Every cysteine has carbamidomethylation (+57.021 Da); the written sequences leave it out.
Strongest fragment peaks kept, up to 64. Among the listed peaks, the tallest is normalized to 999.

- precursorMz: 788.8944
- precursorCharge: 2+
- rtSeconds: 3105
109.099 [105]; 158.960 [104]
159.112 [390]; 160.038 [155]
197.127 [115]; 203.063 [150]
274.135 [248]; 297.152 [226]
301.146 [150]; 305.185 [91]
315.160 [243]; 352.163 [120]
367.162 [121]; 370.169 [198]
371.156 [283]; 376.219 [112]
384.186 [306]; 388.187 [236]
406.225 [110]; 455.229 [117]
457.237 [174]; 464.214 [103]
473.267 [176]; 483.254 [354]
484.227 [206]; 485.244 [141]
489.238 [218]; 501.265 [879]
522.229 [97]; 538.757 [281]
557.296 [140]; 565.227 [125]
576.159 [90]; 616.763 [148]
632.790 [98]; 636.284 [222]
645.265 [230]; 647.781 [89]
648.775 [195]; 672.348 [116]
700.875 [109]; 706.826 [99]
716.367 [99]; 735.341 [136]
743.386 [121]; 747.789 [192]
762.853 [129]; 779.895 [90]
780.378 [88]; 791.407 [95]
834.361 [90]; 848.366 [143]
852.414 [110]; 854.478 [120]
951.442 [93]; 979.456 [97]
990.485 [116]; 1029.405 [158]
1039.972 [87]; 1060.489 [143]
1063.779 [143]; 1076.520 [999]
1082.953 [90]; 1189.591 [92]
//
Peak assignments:
305.185 y(3)
522.229 y(5)
636.284 y(6)
735.341 y(7)
979.456 y(9)
1076.520 y(10)
538.757 y(10)²⁺
1189.591 y(11)
274.135 b(3)
388.187 b(4)
501.265 b(5)
848.366 y(8)-H2O
370.169 b(4)-H2O
371.156 b(4)-NH3
483.254 b(5)-H2O
159.112 a(2)
473.267 a(5)
779.895 prec-H2O²⁺
780.378 prec-NH3²⁺
Top candidate: SVSNIPIMVNGCTGK
Reliability: 99%
Modifications: only the fixed ones; Calculated mass: 1575.7749 Da; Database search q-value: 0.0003; From protein: 4-hydroxy-tetrahydrodipicolinate reductase (L484_016953, W9QQT4); Order not shown by the fragments: S1-S3, I7-M8, G11-C12, T13-K15

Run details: Organism(s): Morus alba. The sample: material: suspension culture cells; extract: total protein, phenol extraction, tryptic digest. Proteins were digested with trypsin. Mass spectrometer 6550 iFunnel Q-TOF LC/MS, fragmentation CID.